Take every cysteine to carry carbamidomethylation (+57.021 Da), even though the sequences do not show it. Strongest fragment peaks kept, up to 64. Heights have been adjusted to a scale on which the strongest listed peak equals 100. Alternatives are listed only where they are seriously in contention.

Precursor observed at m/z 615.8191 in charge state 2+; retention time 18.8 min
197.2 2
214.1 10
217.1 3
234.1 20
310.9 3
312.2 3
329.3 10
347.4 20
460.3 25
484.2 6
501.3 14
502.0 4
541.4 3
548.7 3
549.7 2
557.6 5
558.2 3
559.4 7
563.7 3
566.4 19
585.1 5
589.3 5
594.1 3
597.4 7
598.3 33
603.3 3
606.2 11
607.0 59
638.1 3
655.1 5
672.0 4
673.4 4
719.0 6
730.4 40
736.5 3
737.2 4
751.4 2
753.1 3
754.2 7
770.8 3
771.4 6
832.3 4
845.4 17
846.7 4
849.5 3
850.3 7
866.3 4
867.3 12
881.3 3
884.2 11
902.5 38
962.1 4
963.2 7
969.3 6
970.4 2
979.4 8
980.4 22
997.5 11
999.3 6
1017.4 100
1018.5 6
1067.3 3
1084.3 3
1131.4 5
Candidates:
#1 VNDGDGNVLLSK | confident
Calculated mass: 1229.6252 Da; Precursor error: -1.2 ppm; Matched intensity: 74%; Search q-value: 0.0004; Organism: Anaerotignum neopropionicum; Neutral mass: 1229.624 Da; Stretches of unproven order: S11-K12
Peak assignments: 1017.4 y10, 607.0 precursor-18^2, 730.4 y7, 902.5 y9, 460.3 y4, 980.4 b10-17, 234.1 y2, 347.4 y3, 566.4 y11^2, 845.4 y8, 501.3 b5, 867.3 b9-17, 997.5 b10, 884.2 b9, 214.1 b2, 329.3 b3, 979.4 b10-18, 559.4 y5, 754.2 b8-17, 771.4 b8, 484.2 b5-17, 1018.5 y10 isotope, 1131.4 y11, 673.4 y6, 866.3 b9-18, 558.2 b6, 312.2 b3-17, 217.1 y2-17, 197.2 b2-17

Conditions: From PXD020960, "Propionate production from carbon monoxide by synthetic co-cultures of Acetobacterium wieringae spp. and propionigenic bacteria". The study covers Acetobacterium wieringae and Anaerotignum neopropionicum DSM 3847. The digest was prepared with trypsin. The peptide ions were fragmented by CID; the mass spectrometer was LTQ Orbitrap. Expect fragment mass errors of up to 0.5 m/z.